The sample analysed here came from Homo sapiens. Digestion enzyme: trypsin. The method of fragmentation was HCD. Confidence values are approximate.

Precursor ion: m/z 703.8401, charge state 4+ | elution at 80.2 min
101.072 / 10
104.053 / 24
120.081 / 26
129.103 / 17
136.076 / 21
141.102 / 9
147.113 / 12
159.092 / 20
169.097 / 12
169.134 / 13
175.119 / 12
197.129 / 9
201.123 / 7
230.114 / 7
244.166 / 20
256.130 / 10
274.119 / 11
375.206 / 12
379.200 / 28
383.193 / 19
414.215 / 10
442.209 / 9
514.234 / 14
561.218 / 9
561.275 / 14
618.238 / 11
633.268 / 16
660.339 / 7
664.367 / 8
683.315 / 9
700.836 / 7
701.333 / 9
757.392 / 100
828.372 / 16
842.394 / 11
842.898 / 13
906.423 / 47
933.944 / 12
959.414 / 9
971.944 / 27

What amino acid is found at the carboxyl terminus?
K (lysine).

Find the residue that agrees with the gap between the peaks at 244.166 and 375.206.
gap=131.040; residue=methionine (M); residue mass=131.040

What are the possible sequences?
KDSDDGPIMWVRPGEQMIPVADMPK
Est. probability: 0.99
Close rivals: none close

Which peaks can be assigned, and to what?
147.113 y1, 244.166 y2, 375.206 y3, 561.275 y5, 660.339 y6, 757.392 y7, 379.200 y7(2+), 561.218 b5, 618.238 b6, 828.372 b8, 959.414 b9, 700.836 b12(2+), 842.394 b15(2+), 906.423 b16(2+), 971.944 b17(2+), 129.103 y1-H2O, 169.134 internal PV-CO, 197.129 internal PV, 383.193 internal DGPI, 514.234 internal PVADM, 101.072 Q immonium, 104.053 M immonium, 159.092 W immonium, 701.333 b12(2+) iso1, 842.898 b15(2+) iso1

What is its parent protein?
Lysine-specific demethylase RSBN1L (RSBN1L, Q6PCB5), residues 511 to 535.

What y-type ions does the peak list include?
y1, y2, y3, y5, y6 and y7.

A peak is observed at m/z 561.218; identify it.
It is b5 at m/z 561.218: the first 5 residues (KDSDD), charge 1+.